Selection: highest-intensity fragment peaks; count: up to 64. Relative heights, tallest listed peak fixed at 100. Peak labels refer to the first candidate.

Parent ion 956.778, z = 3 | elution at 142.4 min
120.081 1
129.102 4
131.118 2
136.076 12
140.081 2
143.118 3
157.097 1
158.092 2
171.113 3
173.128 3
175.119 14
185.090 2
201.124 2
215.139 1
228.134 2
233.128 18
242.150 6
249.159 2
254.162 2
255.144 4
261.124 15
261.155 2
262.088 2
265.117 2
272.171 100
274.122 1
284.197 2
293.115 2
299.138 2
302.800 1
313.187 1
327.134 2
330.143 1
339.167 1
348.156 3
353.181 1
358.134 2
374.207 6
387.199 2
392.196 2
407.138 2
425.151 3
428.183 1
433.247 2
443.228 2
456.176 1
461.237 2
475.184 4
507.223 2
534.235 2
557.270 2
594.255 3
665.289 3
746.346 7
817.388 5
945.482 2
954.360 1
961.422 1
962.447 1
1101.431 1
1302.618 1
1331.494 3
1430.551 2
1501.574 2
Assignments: 272.17 y2, 233.13 internal PY-CO, 261.12 internal PY, 175.12 y1, 136.08 immonium Y, 746.35 y6, 374.21 internal PYL, 817.39 y7, 255.14 y2-NH3, 475.18 internal PFDD, 348.16 internal SPY, 425.15 internal C[Carbamidomethyl]TY, 173.13 a2, 407.14 internal C[Carbamidomethyl]TY-H2O, 945.48 y8, 534.24 internal PYLC[Carbamidomethyl], 327.13 internal YY, 254.16 y2-H2O, 158.09 y1-NH3, 461.24 b4, 185.09 internal SP, 299.14 internal YY-CO, 443.23 b4-H2O, 265.12 internal TY, 358.13 internal NNE, 228.13 internal IN, 293.12 internal YE, 387.20 y3, 201.12 b2, 262.09 internal C[Carbamidomethyl]T, 433.25 a4, 1302.62 y11, 456.18 internal YYE, 120.08 immonium F, 330.14 internal SPY-H2O, 274.12 internal LC[Carbamidomethyl], 157.10 internal SP-CO, 428.18 internal TYY
Likeliest peptide: ISPYLC[Carbamidomethyl]TYYYEINNEKAPFDDPR [90%]
Calculated mass: 2867.3112 Da
Source protein: Periplasmic oligopeptide-binding protein OppA (oppA, B4EXB0)
Protein positions: 293-315
Measured neutral mass: 2867.312 Da
Order not shown by the fragments: I1-S2, P3-Y4, L5-I12, N13-E15, P18-D20
Probable co-eluting peptide: GLLQAVDDFC[Carbamidomethyl]EASDMNK [z=2] - 171.11 b2, 261.16 y2, 284.20 b3, 392.20 y3, 507.22 y4, 594.26 y5, 665.29 y6, 954.36 y8, 1101.43 y9, 1331.49 y11, 1430.55 y12

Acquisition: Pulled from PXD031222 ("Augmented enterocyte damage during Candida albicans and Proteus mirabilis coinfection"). The study covers Candida albicans and Proteus mirabilis HI4320. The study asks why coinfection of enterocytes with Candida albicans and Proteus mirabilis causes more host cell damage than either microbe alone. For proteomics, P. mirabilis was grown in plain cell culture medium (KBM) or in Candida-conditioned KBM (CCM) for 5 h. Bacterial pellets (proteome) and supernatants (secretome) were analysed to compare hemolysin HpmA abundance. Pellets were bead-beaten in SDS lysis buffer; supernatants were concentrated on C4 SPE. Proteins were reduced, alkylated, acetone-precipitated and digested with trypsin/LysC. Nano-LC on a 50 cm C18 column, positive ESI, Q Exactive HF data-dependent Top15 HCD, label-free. The sample: strain: HI4320; medium: KBM cell culture medium; treatment: none (unconditioned medium); time: 5 h. Protease for the digest: trypsin. The instrument in this experiment was Q Exactive HF.